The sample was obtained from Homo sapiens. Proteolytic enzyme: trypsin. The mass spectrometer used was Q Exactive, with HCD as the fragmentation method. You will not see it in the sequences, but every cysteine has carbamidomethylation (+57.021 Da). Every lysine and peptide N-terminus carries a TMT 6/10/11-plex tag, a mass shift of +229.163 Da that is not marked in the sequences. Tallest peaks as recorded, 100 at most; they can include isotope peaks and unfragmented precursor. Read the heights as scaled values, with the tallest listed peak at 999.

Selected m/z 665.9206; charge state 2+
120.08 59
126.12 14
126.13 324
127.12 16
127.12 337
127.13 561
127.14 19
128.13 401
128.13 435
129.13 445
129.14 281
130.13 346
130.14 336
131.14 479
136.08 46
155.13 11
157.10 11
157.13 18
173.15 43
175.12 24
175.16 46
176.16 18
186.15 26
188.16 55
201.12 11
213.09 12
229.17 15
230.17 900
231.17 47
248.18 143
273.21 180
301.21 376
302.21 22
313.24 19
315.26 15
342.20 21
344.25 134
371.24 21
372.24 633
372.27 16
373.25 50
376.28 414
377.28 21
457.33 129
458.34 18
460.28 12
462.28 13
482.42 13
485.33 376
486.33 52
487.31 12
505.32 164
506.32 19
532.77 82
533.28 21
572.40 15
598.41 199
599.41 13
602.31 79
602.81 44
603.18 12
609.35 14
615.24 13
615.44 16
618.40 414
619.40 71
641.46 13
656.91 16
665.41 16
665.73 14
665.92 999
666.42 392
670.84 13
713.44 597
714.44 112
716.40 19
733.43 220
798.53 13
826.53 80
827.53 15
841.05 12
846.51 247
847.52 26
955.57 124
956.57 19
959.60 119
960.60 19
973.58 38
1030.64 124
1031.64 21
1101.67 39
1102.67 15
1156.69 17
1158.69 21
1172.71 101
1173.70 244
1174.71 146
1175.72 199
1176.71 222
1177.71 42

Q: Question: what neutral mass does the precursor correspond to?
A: That works out to 1329.827 Da: (m/z − 1.00728) × 2.

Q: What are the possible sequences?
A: AAILDLEK (confidence 0.99)

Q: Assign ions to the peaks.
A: 665.92 prec++, 230.17 whole tag, 372.24 b2, 713.44 b5, 127.13 reporter ion, 131.14 reporter ion, 129.13 reporter ion, 128.13 reporter ion, 618.40 y3, 376.28 y1, 128.13 reporter ion, 666.42 prec++ iso1, 301.21 b1, 485.33 b3, 130.13 reporter ion, 127.12 reporter ion, 130.14 reporter ion, 126.13 reporter ion, 129.14 reporter ion, 846.51 y5, 733.43 y4, 598.41 b4, 273.21 a1, 505.32 y2, 344.25 a2, 457.33 a3, 955.57 b7, 1030.64 y7, 959.60 y6, 714.44 b5 iso1, 826.53 b6, 619.40 y3 iso1, 486.33 b3 iso1, 373.25 b2 iso1, 231.17 whole tag iso1, 847.52 y5 iso1, 302.21 b1 iso1, 377.28 y1 iso1, 1031.64 y7 iso1, 342.20 internal-ILD, 127.14 reporter ion, 956.57 b7 iso1, 506.32 y2 iso1, 716.40 y4-NH3, 458.34 a3 iso1, 656.91 prec-H2O++, 127.12 reporter ion, 827.53 b6 iso1, 126.12 reporter ion, 798.53 a6, 599.41 b4 iso1, 487.31 y2-H2O

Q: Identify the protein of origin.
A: Early endosome antigen 1 (EEA1, Q15075), residues 885 to 892.

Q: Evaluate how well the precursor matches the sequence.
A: That is an error of -0.5 ppm, since the calculated m/z is 665.9210.